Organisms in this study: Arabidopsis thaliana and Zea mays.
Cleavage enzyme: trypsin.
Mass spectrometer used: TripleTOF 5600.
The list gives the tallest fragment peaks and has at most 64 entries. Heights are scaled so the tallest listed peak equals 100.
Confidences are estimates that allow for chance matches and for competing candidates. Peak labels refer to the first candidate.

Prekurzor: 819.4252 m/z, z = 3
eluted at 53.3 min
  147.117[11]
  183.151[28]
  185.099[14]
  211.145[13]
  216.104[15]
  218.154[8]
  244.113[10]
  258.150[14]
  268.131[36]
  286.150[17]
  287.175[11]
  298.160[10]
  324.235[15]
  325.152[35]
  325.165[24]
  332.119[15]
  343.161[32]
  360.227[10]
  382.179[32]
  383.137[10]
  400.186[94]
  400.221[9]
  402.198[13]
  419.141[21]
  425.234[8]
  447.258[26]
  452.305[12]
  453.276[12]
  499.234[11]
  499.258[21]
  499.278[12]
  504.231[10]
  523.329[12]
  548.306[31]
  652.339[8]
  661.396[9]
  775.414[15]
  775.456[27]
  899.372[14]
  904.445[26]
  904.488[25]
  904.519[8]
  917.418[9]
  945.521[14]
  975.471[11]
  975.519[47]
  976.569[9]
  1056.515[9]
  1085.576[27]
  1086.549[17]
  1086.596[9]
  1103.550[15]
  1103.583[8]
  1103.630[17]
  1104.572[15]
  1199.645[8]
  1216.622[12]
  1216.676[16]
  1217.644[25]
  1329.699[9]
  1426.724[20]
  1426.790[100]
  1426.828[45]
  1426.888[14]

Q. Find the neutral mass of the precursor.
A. Result 2455.254 Da; calc: (m/z − 1.00728) × 3.

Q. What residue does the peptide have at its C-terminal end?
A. Lysine, K.

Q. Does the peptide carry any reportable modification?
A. Yes, the peptide bears acetylation on the N-terminus.

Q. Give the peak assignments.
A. y1 at 147.117 | y3 at 360.227 | y4 at 447.258 | y5 at 548.306 | y6 at 661.396 | y7 at 775.414 | y8 at 904.488 | y9 at 975.519 | y10 at 1103.583 | y11 at 1216.676 | y12 at 1329.699 | y13 at 1426.790 | b2 at 185.099 | b3 at 286.150 | b4 at 343.161 | b5 at 400.186 | b6 at 499.258 | b10 at 917.418 | y10-H2O at 1085.576 | y10-NH3 at 1086.549 | y11-NH3 at 1199.645 | b3-H2O at 268.131 | b4-H2O at 325.152 | b5-H2O at 382.179 | b10-H2O at 899.372 | a3 at 258.150 | int IP-CO at 183.151 | int IP at 211.145 | int TGG at 216.104 | int IPI at 324.235 | int TSNV at 402.198 | int STDD at 419.141 | int PILQA at 523.329 | y10-H2O isotope at 1086.596

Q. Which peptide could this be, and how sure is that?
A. [Acetyl]-AATGGVSTDDIPILQAENLTSNVK - near certain

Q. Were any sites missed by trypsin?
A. It has none.

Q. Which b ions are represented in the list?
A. b2, b3, b4, b5, b6 and b10.

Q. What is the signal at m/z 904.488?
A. The ion y8 accounts for m/z 904.488: the last 8 residues (ENLTSNVK), charge 1+.

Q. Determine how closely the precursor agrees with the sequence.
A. The error is +3.9 ppm, given a calculated m/z of 819.4220.